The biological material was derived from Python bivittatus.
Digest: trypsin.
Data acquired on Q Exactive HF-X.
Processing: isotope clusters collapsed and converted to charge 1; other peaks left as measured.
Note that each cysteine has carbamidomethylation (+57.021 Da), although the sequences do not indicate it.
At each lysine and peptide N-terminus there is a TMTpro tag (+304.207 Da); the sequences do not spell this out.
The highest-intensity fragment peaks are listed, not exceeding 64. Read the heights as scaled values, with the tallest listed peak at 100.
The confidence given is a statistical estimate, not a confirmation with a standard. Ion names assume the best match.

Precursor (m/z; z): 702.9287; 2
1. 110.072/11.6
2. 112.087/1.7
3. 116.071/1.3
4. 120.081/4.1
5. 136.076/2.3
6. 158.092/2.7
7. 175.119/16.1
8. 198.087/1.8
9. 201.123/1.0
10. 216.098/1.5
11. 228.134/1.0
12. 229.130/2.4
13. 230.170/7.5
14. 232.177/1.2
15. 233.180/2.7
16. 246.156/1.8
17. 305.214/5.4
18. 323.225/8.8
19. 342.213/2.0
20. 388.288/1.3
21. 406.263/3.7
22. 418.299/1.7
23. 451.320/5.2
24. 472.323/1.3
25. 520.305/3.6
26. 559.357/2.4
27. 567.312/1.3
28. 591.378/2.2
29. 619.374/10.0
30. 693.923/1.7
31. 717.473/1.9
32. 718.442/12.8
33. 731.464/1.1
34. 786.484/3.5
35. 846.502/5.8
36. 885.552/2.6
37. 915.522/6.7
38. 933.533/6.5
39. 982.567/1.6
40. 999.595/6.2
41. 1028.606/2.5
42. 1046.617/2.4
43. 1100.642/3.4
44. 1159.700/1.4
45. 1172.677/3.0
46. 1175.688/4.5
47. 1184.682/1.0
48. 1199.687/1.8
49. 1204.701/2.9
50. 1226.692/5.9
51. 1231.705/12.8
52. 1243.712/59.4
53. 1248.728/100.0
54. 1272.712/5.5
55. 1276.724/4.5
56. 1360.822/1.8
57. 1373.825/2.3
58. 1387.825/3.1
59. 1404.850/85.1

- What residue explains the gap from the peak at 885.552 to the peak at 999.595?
  gap=114.043; residue=asparagine (N); residue mass=114.043

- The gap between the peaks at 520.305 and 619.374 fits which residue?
  The gap amounts to 99.069; the matching residue is valine (V) at residue mass 99.068.

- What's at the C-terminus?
  Arginine, R.

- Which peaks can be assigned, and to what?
  y1: 175.12
y2: 246.16
y4: 472.32
y5: 559.36
y7: 786.48
y8: 885.55
y9: 999.60
b1: 406.26
b2: 520.31
b3: 619.37
b4: 718.44
b5: 846.50
b6: 933.53
b7: 1046.62
b8: 1159.70
y1-NH3: 158.09
y2-NH3: 229.13
y3-NH3: 342.21
y9-NH3: 982.57
b6-H2O: 915.52
b7-H2O: 1028.61
a3: 591.38
p-H2O 2+: 693.92
p: 1404.85
R-NH3 immonium: 112.09
whole tag: 305.21

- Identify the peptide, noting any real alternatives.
  TNVVQSLLAR (99%)

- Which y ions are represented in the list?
  y1, y2, y4, y5, y7, y8 and y9.

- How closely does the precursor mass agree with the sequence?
  Calculation gives m/z 702.9283, hence an error of +0.5 ppm.

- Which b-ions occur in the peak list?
  b1, b2, b3, b4, b5, b6, b7 and b8.

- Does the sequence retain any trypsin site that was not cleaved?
  Missed cleavages: none.